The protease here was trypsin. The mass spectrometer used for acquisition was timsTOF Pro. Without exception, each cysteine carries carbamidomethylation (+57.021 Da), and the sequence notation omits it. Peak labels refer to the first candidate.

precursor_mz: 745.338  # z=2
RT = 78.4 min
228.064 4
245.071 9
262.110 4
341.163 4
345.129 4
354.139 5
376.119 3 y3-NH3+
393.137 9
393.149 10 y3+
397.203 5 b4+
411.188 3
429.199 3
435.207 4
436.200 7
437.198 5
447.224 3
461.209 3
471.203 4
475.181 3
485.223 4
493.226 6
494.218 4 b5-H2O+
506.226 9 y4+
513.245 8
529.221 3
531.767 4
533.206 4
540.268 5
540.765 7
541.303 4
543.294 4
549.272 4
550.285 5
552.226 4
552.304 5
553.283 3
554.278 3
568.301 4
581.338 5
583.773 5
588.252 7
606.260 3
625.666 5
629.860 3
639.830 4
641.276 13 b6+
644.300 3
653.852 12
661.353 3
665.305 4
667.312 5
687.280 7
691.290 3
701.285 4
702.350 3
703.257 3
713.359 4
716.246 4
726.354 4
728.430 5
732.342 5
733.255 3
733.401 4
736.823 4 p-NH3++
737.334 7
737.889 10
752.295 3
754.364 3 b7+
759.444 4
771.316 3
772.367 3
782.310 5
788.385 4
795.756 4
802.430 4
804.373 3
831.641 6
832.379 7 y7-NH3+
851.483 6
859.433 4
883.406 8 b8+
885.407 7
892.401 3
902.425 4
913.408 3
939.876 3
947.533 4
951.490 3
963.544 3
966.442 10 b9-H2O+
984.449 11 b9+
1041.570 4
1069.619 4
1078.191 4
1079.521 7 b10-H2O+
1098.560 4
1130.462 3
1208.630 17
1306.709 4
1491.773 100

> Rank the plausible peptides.
- PVEADEIETLMNE: almost certain, 99%

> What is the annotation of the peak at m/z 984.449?
m/z 984.449 represents b9+, namely the first 9 residues (PVEADEIET), charge 1+.